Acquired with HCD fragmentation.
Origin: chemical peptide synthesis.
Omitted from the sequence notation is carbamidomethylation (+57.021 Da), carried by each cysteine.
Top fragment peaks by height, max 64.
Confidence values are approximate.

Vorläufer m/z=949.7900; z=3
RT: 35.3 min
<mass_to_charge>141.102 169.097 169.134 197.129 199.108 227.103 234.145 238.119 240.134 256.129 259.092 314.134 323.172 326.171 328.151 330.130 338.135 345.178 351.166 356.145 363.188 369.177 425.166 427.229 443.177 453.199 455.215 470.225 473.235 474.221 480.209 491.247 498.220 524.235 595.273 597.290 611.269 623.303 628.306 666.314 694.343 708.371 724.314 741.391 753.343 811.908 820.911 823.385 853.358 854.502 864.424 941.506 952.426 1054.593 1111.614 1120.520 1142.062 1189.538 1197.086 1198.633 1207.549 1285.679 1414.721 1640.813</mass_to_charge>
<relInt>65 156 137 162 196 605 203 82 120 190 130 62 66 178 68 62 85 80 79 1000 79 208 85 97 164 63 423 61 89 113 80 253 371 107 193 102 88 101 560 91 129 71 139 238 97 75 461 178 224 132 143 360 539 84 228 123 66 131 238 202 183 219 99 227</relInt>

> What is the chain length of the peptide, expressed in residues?
27 amino acid residues.

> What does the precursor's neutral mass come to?
2846.348 Da, which is the difference m/z − 1.00728 multiplied by 3.

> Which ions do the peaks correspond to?
234.145 y2, 363.188 y3, 491.247 y4, 628.306 y5, 741.391 y6, 941.506 y8, 1054.593 y9, 1111.614 y10, 1285.679 y12, 1414.721 y13, 1640.813 y15, 820.911 y15 2+, 864.424 y16 2+, 1197.086 y23 2+, 197.129 b2, 326.171 b3, 455.215 b4, 623.303 b6, 694.343 b7, 823.385 b8, 952.426 b9, 1120.520 b11, 1207.549 b12, 345.178 y3-H2O, 473.235 y4-H2O, 474.221 y4-NH3, 811.908 y15-H2O 2+, 1189.538 b12-H2O, 169.134 a2, 141.102 int PA-CO, 169.097 int PA, 199.108 int PE-CO, 227.103 int PE, 238.119 int PAS-H2O, 240.134 int PAA, 256.129 int PAS, 259.092 int EE, 314.134 int SPE, 330.130 int AEE, 338.135 int PEE-H2O, 356.145 int PEE, 369.177 int EPAA, 443.177 int SPEE, 453.199 int PEEP, 498.220 int PAAEE, 524.235 int PEEPA, 595.273 int PEEPAA, 611.269 int PASPEE

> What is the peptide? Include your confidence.
1. VPEEPAAEEPASPEESSGLSLLHQESK (95%)

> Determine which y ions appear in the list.
y2, y3, y4, y5, y6, y8, y9, y10, y12, y13, y15, y16 and y23.

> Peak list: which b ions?
b2, b3, b4, b6, b7, b8, b9, b11 and b12.